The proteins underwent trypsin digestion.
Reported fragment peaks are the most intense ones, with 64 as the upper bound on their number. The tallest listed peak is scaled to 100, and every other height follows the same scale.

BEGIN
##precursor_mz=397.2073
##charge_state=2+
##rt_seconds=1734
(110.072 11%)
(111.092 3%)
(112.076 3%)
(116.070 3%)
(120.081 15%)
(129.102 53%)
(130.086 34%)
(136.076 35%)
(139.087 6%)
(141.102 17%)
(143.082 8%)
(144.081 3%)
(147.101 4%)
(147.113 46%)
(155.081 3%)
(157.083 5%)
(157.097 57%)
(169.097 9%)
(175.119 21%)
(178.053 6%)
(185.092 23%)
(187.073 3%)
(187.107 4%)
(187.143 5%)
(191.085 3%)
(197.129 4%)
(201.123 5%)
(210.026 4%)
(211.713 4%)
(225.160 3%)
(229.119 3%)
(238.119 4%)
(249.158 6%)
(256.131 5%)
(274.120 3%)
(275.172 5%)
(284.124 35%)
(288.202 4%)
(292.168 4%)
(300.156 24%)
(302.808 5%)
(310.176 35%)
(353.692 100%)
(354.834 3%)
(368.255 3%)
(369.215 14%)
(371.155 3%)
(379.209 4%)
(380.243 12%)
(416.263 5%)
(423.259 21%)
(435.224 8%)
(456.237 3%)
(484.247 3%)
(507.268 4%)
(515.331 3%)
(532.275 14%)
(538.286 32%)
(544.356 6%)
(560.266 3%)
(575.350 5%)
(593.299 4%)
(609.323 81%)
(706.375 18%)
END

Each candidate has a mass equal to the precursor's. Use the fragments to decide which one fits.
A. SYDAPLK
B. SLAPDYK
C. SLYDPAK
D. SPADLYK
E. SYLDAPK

D
Counting the matched b and y ions gives 3 for A, 8 for B, 5 for C, 10 for D and 3 for E.

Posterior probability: 0.99
Fragment ions: 353.692 y6(2+), 609.323 y5, 157.097 a2, 129.102 y1-H2O, 147.113 y1, 136.076 imm(Y), 310.176 y2, 284.124 int. PAD, 130.086 y1-NH3, 538.286 y4, 300.156 int. ADL, 185.092 b2, 423.259 y3, 706.375 y6, 141.102 int. PA-CO, 169.097 int. PA, 201.123 int. DL-CO, 256.131 b3, 292.168 y2-H2O, 238.119 b3-H2O, 371.155 b4, 229.119 int. DL, 187.073 int. AD